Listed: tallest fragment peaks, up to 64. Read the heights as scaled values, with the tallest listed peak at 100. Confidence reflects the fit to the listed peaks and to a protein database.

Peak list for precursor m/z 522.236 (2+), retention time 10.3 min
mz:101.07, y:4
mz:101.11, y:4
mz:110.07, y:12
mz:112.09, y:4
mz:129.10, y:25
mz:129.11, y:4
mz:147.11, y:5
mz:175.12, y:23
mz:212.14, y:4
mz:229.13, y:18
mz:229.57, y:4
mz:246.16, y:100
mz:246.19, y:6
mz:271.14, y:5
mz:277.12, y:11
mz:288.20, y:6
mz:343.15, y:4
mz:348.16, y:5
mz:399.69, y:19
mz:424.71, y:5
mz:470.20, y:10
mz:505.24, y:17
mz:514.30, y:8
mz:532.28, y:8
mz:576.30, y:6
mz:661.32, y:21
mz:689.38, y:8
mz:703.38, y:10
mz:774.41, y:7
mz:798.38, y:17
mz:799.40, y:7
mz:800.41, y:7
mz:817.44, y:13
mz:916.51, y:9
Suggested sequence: NMHEDEIR
Reliability: confident
Elemental formula: C41H66N14O16S
Calculated monoisotopic mass: 1042.4502 Da
Intensity explained: 27%
Bond coverage: 5 of 7
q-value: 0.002
From protein: Transcriptional regulator (C3Y92_19325, A0A4P6HPP5)
Protein positions: 20-27
Assigned peaks: 175.12 [y1], 288.20 [y2], 532.28 [y4], 661.32 [y5], 798.38 [y6], 399.69 [y6^2], 110.07 [immonium H], 112.09 [immonium R-17], 129.11 [immonium R]

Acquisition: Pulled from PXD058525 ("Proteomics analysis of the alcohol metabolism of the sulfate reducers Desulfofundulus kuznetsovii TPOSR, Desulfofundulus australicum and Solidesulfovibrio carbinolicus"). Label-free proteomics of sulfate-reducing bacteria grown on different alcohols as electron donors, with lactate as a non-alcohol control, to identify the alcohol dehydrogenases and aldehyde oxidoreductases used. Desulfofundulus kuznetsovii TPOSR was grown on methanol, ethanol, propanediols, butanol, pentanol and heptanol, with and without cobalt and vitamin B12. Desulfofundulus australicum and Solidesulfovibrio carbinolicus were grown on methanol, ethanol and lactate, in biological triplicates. Conditions of this sample: material: cells; genotype: wild type; treatment: electron donor: methanol; dose: 20 mM; medium: sulfate basal medium with cobalt and vitamin B12; time: mid-exponential phase. The peptides result from digestion with trypsin. Mass spectrometer: Orbitrap Exploris 480. Fragmentation method: HCD.